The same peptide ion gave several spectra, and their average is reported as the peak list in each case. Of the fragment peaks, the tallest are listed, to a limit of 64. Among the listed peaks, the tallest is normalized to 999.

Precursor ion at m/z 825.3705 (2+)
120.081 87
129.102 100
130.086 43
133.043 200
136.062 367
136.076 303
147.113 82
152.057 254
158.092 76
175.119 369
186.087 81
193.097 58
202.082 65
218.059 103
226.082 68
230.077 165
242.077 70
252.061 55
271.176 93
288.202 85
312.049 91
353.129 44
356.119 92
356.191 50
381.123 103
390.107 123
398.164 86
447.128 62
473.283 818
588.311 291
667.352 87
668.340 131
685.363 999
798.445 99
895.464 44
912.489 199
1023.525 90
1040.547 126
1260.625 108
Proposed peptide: NDC(+57.02)GYQNLPN(+0.98)GQIR (firm, 99%)
Monoisotopic mass: 1648.7264 Da
Explained intensity: 76%
Backbone bonds with an ion: 11 of 13
Protein match: Uncharacterized protein YacC (yacC, P0AA95)
Location: 43-56
Order not fixed by the main ion series: N1-D2, G11-Q12
Peak labels: 133.043 (immonium C(cam)); 136.076 (immonium Y); 158.092 (y1-NH3); 175.119 (y1); 186.087 (int. GQ); 202.082 (a2); 218.059 (int. C(+57.02)G); 230.077 (b2); 271.176 (y2-NH3); 288.202 (y2); 356.191 (int. QNL); 381.123 (int. C(+57.02)GY); 390.107 (b3); 398.164 (int. PN(+0.98)GQ); 447.128 (b4); 473.283 (y4); 588.311 (y5); 668.340 (y6-NH3); 685.363 (y6); 798.445 (y7); 895.464 (y8-NH3); 912.489 (y8); 1023.525 (y9-NH3); 1040.547 (y9); 1260.625 (y11)

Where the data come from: Taxonomy: Escherichia coli. The experiment used HCD for fragmentation.